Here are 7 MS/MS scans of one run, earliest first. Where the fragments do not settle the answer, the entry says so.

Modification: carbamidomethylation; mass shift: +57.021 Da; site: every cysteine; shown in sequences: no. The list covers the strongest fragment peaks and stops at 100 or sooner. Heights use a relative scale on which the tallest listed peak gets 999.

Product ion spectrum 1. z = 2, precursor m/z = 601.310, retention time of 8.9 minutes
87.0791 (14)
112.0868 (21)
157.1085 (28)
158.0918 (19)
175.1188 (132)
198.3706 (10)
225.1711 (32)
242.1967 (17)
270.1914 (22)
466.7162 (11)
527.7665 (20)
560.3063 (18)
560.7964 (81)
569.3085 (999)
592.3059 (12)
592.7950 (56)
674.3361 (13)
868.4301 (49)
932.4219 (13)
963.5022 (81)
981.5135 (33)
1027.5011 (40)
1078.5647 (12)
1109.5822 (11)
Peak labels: none
Interpretation: unknown

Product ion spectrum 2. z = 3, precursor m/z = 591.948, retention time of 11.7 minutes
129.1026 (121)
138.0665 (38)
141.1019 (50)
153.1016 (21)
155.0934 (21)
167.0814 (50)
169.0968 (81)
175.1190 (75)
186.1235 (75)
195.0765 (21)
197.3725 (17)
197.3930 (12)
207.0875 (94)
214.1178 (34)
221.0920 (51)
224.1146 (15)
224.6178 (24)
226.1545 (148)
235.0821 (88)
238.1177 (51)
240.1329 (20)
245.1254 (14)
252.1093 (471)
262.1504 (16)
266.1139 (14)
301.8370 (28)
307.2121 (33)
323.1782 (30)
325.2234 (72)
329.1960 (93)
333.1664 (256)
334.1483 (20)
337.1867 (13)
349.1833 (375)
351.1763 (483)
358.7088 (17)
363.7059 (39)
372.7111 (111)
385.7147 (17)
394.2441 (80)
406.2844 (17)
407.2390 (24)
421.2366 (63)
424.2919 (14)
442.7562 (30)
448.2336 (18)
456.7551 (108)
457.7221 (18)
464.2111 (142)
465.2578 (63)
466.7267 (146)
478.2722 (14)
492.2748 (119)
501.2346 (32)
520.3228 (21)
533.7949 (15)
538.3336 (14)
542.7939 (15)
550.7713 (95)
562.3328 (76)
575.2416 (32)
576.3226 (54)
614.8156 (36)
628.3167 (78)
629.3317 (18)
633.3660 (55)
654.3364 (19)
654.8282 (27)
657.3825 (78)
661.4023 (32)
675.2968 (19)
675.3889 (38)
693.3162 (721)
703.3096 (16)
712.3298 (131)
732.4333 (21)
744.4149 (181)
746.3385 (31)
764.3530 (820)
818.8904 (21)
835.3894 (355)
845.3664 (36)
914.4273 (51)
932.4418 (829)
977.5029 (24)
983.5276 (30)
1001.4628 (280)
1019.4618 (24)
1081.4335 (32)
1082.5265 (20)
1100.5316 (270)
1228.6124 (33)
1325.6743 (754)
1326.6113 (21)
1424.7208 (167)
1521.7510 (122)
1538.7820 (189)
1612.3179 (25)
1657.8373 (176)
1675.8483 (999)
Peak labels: none
Interpretation: no reliable match

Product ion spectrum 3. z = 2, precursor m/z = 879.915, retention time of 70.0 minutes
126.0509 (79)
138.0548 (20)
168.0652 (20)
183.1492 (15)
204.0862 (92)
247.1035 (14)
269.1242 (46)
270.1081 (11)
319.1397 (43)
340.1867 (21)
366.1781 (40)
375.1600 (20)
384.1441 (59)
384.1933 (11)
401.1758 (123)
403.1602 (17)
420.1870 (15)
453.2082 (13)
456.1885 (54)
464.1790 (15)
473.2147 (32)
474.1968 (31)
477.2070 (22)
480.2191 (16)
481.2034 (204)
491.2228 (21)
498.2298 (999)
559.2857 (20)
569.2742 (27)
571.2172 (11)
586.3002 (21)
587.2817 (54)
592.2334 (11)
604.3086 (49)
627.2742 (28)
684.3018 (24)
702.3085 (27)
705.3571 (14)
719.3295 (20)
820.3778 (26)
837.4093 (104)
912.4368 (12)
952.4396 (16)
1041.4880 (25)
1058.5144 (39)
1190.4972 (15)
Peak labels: none
Interpretation: no confident match

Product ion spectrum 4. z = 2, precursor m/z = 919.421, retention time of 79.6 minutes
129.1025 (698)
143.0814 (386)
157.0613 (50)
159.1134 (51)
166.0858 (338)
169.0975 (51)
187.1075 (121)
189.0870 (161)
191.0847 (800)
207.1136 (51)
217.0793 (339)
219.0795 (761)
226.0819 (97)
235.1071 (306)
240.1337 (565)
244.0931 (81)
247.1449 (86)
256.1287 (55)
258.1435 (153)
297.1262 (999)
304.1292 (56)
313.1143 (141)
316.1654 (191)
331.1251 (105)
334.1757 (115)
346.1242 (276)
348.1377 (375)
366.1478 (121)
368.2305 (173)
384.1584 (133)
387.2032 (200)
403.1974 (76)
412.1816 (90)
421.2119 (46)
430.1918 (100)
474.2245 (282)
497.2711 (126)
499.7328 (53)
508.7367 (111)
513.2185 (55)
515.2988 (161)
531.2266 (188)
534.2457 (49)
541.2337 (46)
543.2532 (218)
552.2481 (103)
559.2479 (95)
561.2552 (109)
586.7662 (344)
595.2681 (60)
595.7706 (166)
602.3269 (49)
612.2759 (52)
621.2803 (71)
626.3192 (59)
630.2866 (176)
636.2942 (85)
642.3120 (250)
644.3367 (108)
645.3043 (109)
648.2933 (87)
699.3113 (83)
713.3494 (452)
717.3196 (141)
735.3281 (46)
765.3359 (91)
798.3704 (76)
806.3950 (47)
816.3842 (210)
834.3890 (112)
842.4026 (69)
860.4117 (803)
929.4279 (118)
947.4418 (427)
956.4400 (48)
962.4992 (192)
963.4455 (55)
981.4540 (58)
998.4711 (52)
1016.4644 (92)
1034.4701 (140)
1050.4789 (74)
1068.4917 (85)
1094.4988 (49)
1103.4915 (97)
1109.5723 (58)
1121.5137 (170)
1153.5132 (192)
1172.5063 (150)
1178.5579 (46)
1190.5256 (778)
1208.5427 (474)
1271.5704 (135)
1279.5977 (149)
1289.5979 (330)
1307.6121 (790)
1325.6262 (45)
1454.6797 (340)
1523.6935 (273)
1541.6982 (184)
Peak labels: none
Interpretation: no peptide assigned

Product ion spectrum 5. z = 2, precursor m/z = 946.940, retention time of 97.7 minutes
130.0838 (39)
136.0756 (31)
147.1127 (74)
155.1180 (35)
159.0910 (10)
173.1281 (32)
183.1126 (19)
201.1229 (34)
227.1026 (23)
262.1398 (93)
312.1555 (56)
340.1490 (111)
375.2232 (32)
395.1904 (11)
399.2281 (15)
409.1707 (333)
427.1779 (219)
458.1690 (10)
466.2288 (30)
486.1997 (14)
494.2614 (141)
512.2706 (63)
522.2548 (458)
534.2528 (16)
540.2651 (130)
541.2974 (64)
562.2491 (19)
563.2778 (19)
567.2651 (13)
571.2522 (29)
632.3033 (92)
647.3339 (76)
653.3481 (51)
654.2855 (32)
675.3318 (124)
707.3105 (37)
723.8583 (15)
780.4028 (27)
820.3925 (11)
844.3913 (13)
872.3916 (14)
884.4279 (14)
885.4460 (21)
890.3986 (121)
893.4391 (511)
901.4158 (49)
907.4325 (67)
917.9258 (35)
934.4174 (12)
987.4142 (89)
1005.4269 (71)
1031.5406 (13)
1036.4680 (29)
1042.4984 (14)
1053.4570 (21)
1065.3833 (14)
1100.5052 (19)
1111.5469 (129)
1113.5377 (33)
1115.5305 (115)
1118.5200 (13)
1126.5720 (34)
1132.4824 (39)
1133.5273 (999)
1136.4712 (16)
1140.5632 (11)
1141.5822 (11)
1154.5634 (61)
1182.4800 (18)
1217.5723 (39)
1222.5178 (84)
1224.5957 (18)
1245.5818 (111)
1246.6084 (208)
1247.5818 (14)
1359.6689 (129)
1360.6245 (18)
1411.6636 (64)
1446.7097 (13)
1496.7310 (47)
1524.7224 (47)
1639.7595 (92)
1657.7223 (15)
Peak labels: none
Interpretation: not identified

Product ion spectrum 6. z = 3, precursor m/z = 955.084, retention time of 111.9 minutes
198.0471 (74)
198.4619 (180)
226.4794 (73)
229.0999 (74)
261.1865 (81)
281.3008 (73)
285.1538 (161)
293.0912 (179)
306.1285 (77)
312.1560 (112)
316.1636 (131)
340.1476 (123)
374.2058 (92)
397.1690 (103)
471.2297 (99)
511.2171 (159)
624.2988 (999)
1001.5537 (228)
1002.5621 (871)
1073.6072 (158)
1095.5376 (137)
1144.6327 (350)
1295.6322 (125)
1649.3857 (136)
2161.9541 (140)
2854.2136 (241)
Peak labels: none
Interpretation: unassigned

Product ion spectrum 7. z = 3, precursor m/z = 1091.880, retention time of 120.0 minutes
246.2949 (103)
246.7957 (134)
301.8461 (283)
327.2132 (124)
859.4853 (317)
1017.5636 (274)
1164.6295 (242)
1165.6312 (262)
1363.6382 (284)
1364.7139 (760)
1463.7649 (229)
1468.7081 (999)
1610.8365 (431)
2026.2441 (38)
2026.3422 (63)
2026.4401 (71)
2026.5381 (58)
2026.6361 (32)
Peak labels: 859.49 (y8) | 1017.56 (y10 +SA) | 1164.63 (y11 +F) | 1364.71 (y13 +EA) | 1463.76 (y14 +V) | 1610.84 (y15 +F) | 1165.63 (y11 13C)
Interpretation: VAPAPLYNTFSDCVQFVEAFSAALEAATKR - 60% / other - 40%

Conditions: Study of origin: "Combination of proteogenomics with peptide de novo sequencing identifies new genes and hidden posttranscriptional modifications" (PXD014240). Species sampled: Sordaria macrospora. Recorded for this sample: strain: R19027 (wild type); genotype: wild type; genome: PRJNA391581; material: mycelium; time: 7 days; medium: BMM liquid medium; method: trypsin digestion, pH 8. The digest was prepared with trypsin.